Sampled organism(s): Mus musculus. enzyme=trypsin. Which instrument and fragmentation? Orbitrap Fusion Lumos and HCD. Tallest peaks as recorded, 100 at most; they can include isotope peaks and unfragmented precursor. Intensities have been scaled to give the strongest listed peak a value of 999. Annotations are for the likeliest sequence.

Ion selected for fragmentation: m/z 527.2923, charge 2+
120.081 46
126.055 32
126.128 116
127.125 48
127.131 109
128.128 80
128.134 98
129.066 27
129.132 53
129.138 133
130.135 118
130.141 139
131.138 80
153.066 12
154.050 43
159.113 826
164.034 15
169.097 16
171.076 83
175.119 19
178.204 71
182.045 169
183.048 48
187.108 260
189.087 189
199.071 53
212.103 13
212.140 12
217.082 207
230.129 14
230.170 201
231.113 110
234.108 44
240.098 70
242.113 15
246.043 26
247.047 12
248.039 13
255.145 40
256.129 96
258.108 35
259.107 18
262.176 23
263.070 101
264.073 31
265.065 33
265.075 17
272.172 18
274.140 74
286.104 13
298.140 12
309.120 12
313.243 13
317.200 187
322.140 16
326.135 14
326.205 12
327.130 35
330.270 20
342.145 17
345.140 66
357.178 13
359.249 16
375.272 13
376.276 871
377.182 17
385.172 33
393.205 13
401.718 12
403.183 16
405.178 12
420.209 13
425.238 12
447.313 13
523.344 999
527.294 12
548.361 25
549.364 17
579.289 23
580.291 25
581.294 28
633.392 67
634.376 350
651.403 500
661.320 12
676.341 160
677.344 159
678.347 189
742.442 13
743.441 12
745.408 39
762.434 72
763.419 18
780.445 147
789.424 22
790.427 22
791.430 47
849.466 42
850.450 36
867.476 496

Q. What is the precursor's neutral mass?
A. Multiplying (m/z − 1.00728) by 2 gives a neutral mass of 1052.570 Da.

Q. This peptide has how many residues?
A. It contains 7 residues.

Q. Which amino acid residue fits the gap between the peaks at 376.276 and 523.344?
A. The distance between the peaks is 147.068, which fits the residue mass of phenylalanine (F), 147.068.

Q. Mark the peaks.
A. 120.08 is imm. F | 126.13 is reporter ion | 127.13 is reporter ion | 127.13 is reporter ion | 128.13 is reporter ion | 128.13 is reporter ion | 129.13 is reporter ion | 129.14 is reporter ion | 130.14 is reporter ion | 130.14 is reporter ion | 131.14 is reporter ion | 159.11 is a2 | 169.10 is b2-H2O | 187.11 is b2 | 189.09 is int. SE-CO | 199.07 is int. SE-H2O | 217.08 is int. SE | 230.17 is intact tag | 240.10 is int. EQ-H2O | 256.13 is b3-H2O | 258.11 is int. EQ | 274.14 is b3 | 327.13 is int. SEQ-H2O | 345.14 is int. SEQ | 359.25 is y1-NH3 | 376.28 is y1 | 385.17 is b4-H2O | 403.18 is b4 | 405.18 is int. EQF | 425.24 is y5-H2O++ | 523.34 is y2 | 527.29 is precursor++ | 633.39 is y3-H2O | 634.38 is y3-NH3 | 651.40 is y3 | 762.43 is y4-H2O | 763.42 is y4-NH3 | 780.45 is y4 | 849.47 is y5-H2O | 850.45 is y5-NH3 | 867.48 is y5

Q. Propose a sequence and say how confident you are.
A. SVSEQFK[+229.1629]
Reliability: very strong

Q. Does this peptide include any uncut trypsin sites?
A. It has none.